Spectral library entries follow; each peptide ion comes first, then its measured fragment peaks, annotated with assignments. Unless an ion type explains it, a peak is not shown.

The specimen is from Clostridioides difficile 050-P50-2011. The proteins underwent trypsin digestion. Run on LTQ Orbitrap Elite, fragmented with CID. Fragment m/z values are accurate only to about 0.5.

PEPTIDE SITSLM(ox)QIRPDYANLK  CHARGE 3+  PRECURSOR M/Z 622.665
1. 201.1 ... 2 b2
2. 488.9 ... 9 y8^2
3. 524.0 ... 3 b9^2
4. 556.2 ... 31 y14^3
5. 609.7 ... 3 y10^2
6. 683.1 ... 13 y11^2
7. 739.6 ... 8 y12^2
8. 783.2 ... 17 y13^2
9. 820.5 ... 4 y7
10. 821.5 ... 2 y7 iso1
11. 833.7 ... 100 y14^2
Est. probability: 99%

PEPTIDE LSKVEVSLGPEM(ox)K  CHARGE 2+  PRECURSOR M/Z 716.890
1. 410.4 ... 15 b4-18
2. 428.3 ... 36 b4
3. 520.2 ... 39 y4
4. 540.3 ... 46 b5-17
5. 557.3 ... 36 b5
6. 558.5 ... 17 b5 iso1
7. 577.3 ... 58 y5
8. 578.5 ... 16 y5 iso1
9. 617.0 ... 100 y11^2
10. 639.4 ... 18 b6-17
11. 690.4 ... 25 y6
12. 707.7 ... 71 precursor-18^2
13. 777.4 ... 87 y7
14. 778.5 ... 21 y7 iso1
15. 856.5 ... 31 b8
16. 857.5 ... 15 b8 iso1
17. 876.5 ... 47 y8
18. 877.5 ... 20 y8 iso1
19. 913.6 ... 34 b9
20. 1005.6 ... 91 y9
21. 1006.5 ... 35 y9 iso1
22. 1104.7 ... 52 y10
23. 1105.7 ... 19 y10 iso1
Est. probability: 99%

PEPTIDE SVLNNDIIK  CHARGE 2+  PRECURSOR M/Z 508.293
1. 159.1 ... 16 a2
2. 187.1 ... 19 b2
3. 260.2 ... 3 y2
4. 300.1 ... 5 b3
5. 414.3 ... 3 b4
6. 415.4 ... 62 y7^2
7. 488.4 ... 3 y4
8. 602.5 ... 7 y5
9. 603.4 ... 2 y5 iso1
10. 716.4 ... 30 y6
11. 717.4 ... 7 y6 iso1
12. 739.4 ... 4 b7-17
13. 740.4 ... 1 b7-17 iso1
14. 812.6 ... 2 y7-17
15. 829.5 ... 100 y7
16. 830.5 ... 28 y7 iso1
17. 851.6 ... 2 b8-18
18. 852.5 ... 7 b8-17
19. 853.6 ... 2 b8-17 iso1
20. 869.6 ... 5 b8
Est. probability: 99%

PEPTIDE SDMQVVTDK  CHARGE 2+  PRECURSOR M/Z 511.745
1. 203.2 ... 9 b2
2. 262.3 ... 15 y2
3. 316.2 ... 7 b3-18
4. 363.2 ... 59 y3
5. 410.7 ... 39 y7^2
6. 444.3 ... 11 b4-18 or y4-18
7. 462.2 ... 80 y4 or b4
8. 468.4 ... 22 y8^2
9. 502.6 ... 100 precursor-18^2
10. 544.3 ... 15 b5-17 or y5-17
11. 561.3 ... 93 y5 or b5
12. 642.4 ... 14 b6-18
13. 660.4 ... 29 b6
14. 661.3 ... 7 b6 iso1
15. 689.5 ... 40 y6
16. 690.5 ... 18 y6 iso1
17. 761.4 ... 11 b7
18. 820.5 ... 59 y7
19. 821.6 ... 19 y7 iso1
Est. probability: 99%

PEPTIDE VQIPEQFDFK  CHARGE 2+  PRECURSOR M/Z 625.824
1. 211.1 ... 5 b2-17
2. 228.1 ... 23 b2
3. 294.2 ... 2 y2
4. 341.2 ... 20 b3
5. 576.5 ... 3 y9^2
6. 910.5 ... 100 y7
7. 911.5 ... 38 y7 iso1
8. 957.6 ... 3 b8
9. 1023.6 ... 30 y8
10. 1024.6 ... 12 y8 iso1
Est. probability: 99%